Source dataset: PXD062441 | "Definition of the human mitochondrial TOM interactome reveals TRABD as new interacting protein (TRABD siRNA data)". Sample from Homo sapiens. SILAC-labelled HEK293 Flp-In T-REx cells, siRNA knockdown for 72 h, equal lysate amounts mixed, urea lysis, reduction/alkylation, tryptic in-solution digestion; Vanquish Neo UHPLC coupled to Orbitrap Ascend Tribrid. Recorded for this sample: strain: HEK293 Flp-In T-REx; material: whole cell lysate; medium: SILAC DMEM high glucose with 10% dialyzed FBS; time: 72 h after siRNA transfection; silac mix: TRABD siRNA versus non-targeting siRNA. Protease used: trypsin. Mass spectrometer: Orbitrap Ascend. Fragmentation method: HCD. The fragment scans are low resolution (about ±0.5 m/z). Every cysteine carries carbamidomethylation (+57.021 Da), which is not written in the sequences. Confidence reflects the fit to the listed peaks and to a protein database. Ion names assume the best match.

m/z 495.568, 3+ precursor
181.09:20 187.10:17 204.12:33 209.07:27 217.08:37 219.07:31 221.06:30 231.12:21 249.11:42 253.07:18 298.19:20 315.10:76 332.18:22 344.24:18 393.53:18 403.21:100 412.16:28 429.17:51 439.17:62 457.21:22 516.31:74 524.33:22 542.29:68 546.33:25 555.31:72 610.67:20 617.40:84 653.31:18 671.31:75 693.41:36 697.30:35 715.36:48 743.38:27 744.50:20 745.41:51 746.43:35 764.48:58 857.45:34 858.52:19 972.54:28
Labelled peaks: 315.10 is y2 +CK[Label:13C(6)15N(2)]; 429.17 is y3 +N; 542.29 is y4 +L; 671.31 is y5 +E; 857.45 is y7 +SV; 972.54 is y8 +D; 555.31 is y9^2 +H; 693.41 is y11^2 +FE; 715.36 is b6; 298.19 is y2-NH3; 412.16 is y3-NH3; 524.33 is y4-H2O; 653.31 is y5-H2O; 546.33 is y9-H2O^2; 219.07 is a2; 858.52 is y7 iso1
Peptide call: VFEHDSVELNCK[Label:13C(6)15N(2)]
Est. probability: 99%
Runners-up: n/a
PTMs: a heavy SILAC label on K12; Calculated monoisotopic mass: 1483.6857 Da; Bonds covered: 9 of 11; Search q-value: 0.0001; Protein: S-formylglutathione hydrolase (ESD, P10768); Organism: Homo sapiens